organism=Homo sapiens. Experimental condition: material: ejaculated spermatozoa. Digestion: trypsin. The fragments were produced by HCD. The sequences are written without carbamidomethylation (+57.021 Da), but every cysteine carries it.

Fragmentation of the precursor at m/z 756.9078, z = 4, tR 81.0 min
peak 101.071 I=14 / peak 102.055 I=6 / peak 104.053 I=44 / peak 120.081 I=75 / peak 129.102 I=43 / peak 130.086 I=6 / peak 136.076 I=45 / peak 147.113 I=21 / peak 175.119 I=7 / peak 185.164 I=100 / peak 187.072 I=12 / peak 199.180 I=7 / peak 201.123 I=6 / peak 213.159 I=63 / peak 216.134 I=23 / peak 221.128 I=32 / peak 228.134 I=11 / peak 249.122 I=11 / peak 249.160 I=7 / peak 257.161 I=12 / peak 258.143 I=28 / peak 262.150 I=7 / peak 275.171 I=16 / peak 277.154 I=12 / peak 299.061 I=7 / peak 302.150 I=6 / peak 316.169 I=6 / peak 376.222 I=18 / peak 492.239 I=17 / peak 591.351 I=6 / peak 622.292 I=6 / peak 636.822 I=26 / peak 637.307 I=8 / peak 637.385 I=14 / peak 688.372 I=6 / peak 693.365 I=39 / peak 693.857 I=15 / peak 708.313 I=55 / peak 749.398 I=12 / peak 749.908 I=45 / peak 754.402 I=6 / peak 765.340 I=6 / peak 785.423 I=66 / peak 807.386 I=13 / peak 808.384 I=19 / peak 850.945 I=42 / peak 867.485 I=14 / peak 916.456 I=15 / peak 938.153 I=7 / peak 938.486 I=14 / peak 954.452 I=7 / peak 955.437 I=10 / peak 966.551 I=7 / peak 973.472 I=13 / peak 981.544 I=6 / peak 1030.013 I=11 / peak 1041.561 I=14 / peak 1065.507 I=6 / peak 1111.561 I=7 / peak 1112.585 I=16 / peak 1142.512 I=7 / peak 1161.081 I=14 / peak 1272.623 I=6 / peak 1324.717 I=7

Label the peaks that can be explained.
101.071 Imm-Q
102.055 Imm-E
104.053 Imm-M
129.102 y1-H2O
130.086 y1-NH3
136.076 Imm-Y
147.113 y1
185.164 a2
201.123 int(LS)
213.159 b2
216.134 int(SK)
228.134 int(LN)
249.160 int(LY-CO)
257.161 y2-H2O
258.143 y2-NH3
275.171 y2
277.154 int(LY)
316.169 int(MAL)
376.222 b3
636.822 y11++
693.365 y12++
749.908 y13++
785.423 y14++
850.945 y15++
867.485 b7
916.456 y16++
938.153 y24+++
938.486 y24+++ M+1
966.551 b8
973.472 y17++
1030.013 y18++
1041.561 y9
1112.585 y10
1161.081 y20++
1272.623 y11
1324.717 b11

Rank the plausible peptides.
  VLYLSKYVLNMMALLCAPVRDEAVQK: almost certain, 99%

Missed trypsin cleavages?
The enzyme failed to cut after K6 and R20, giving a count of 2.

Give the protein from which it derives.
T-complex protein 11 homolog (TCP11, Q8WWU5), residues 156 to 181.

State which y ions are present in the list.
y1, y2, y9, y10, y11, y12, y13, y14, y15, y16, y17, y18, y20 and y24.